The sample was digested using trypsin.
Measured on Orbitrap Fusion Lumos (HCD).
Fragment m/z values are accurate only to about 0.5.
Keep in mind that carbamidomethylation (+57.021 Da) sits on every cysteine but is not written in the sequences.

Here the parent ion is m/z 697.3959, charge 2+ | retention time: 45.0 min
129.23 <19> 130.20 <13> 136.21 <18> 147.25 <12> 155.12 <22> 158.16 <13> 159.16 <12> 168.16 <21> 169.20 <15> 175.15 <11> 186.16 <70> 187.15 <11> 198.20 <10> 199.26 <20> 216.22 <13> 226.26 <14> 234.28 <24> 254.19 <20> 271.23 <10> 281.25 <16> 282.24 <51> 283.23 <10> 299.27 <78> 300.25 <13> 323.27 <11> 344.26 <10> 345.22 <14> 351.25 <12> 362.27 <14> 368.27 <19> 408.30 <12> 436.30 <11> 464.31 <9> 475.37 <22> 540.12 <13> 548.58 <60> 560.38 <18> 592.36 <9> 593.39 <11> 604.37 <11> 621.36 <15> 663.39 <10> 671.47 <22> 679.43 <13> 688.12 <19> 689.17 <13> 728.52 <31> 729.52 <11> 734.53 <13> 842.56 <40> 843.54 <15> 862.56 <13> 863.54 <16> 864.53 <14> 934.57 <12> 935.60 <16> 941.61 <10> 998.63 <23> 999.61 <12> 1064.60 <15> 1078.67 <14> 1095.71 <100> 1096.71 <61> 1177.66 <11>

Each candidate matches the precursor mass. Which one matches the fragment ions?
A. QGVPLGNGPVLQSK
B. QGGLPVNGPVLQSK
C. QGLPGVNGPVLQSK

Answer: C
Matched b and y fragment ions: 9 for A, 10 for B and 14 for C.

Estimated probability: 99%
Fragment assignments: 129.23 (y1-H2O), 147.25 (y1), 158.16 (a2), 168.16 (b2-H2O), 186.16 (b2), 216.22 (y2-H2O), 234.28 (y2), 271.23 (a3), 281.25 (b3-H2O), 282.24 (b3-NH3), 299.27 (b3), 344.26 (y3-H2O), 345.22 (y3-NH3), 362.27 (y3), 368.27 (a4), 436.30 (b5-NH3), 475.37 (y4), 548.58 (y11^2), 671.47 (y6), 728.52 (y7), 729.52 (y7 M+1), 842.56 (y8), 843.54 (y8 M+1), 941.61 (y9), 998.63 (y10), 999.61 (y10 M+1), 1078.67 (y11-NH3), 1095.71 (y11), 1096.71 (y11 M+1)